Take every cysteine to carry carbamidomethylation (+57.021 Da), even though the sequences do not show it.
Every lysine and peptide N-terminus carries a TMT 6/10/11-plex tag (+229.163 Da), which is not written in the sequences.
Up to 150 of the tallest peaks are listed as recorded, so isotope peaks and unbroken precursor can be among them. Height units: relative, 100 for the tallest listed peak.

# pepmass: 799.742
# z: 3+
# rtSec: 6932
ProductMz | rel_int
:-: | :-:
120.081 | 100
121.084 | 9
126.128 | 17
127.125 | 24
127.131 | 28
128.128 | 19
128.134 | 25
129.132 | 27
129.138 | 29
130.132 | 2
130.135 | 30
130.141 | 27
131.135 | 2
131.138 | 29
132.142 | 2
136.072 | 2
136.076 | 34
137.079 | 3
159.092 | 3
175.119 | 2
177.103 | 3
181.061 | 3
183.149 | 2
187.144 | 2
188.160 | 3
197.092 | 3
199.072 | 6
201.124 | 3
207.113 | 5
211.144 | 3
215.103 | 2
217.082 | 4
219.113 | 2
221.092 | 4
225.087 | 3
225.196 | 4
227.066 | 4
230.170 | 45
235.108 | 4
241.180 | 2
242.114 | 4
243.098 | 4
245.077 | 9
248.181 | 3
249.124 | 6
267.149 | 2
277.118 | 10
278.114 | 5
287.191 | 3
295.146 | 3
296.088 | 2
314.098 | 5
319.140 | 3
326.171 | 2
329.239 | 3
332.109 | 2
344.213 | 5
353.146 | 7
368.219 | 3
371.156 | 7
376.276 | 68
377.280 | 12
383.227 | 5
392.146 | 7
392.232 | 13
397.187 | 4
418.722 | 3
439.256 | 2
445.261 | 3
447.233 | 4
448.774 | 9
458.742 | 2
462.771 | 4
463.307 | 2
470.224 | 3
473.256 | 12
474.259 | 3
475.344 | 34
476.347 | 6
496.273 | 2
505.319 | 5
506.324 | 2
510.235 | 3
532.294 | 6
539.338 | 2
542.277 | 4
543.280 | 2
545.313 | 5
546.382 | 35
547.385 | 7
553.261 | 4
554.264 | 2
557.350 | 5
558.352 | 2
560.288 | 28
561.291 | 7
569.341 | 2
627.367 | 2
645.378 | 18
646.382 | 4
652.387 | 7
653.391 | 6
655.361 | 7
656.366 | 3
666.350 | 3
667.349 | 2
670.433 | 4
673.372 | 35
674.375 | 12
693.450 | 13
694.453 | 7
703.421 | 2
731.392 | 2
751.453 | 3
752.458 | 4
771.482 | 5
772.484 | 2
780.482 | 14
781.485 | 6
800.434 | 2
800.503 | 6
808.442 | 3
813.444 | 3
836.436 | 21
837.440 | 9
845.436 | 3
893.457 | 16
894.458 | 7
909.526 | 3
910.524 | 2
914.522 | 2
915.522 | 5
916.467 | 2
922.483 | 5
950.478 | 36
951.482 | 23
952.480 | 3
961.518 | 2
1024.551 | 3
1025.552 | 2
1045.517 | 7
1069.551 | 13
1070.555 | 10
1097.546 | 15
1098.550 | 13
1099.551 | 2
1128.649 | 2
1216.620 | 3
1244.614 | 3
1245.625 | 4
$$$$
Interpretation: GGESIYGGFFEDESFAVK
Probability correct: 0.99
Other candidates: -
Share of listed intensity explained: 82%; Bond coverage: 17 of 17; Source protein: Peptidyl-prolyl cis-trans isomerase G (Ppig, A2AR02); Protein positions: 86-103; Organism: Mus musculus; Measured neutral mass: 2396.204 Da; Stretches of unproven order: none
Peak identities: 120.081 (imm. F); 121.084 (imm. F iso1); 126.128 (reporter); 127.125 (reporter); 127.131 (reporter); 128.128 (reporter); 128.134 (reporter); 129.132 (reporter); 129.138 (reporter); 130.132 (reporter); 130.135 (reporter); 130.141 (reporter); 131.135 (reporter); 131.138 (reporter); 132.142 (reporter iso1); 136.076 (imm. Y); 137.079 (imm. Y iso1); 199.072 (internal ES-H2O); 201.124 (internal SI); 207.113 (internal SF-CO); 217.082 (internal ES); 219.113 (internal FA); 221.092 (internal YG); 227.066 (internal ED-H2O); 230.170 (intact tag); 235.108 (internal SF); 245.077 (internal ED); 249.124 (internal FE-CO); 267.149 (internal FF-CO); 277.118 (internal FE); 278.114 (internal YGG); 287.191 (b1); 295.146 (internal FF); 314.098 (internal DES-H2O); 332.109 (internal DES); 344.213 (b2); 376.276 (y1); 377.280 (y1 iso1); 392.146 (internal FED); 445.261 (a3); 473.256 (b3); 474.259 (b3 iso1); 475.344 (y2); 476.347 (y2 iso1); 532.294 (a4); 542.277 (b4-H2O); 543.280 (b4-H2O iso1); 546.382 (y3); 547.385 (y3 iso1); 560.288 (b4); 561.291 (b4 iso1); 645.378 (a5); 646.382 (a5 iso1); 655.361 (b5-H2O); 656.366 (b5-H2O iso1); 673.372 (b5); 674.375 (b5 iso1); 693.450 (y4); 694.453 (y4 iso1); 780.482 (y5); 781.485 (y5 iso1); 808.442 (a6); 836.436 (b6); 837.440 (b6 iso1); 893.457 (b7); 894.458 (b7 iso1); 909.526 (y6); 910.524 (y6 iso1); 922.483 (a8); 950.478 (b8); 951.482 (b8 iso1); 952.480 (b8 iso2); 1024.551 (y7); 1025.552 (y7 iso1); 1069.551 (a9); 1070.555 (a9 iso1); 1097.546 (b9); 1098.550 (b9 iso1); 1099.551 (b9 iso2); 1216.620 (a10); 1244.614 (b10); 1245.625 (b10 iso1)

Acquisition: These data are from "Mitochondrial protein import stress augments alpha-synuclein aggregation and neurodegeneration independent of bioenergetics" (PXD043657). The sample comes from Mus musculus. Sample conditions: material: spinal cord, Triton X-100 insoluble fraction; extract: 0.5% Triton X-100 insoluble fraction. Digest: trypsin. Instrument for these spectra: Orbitrap Fusion Lumos.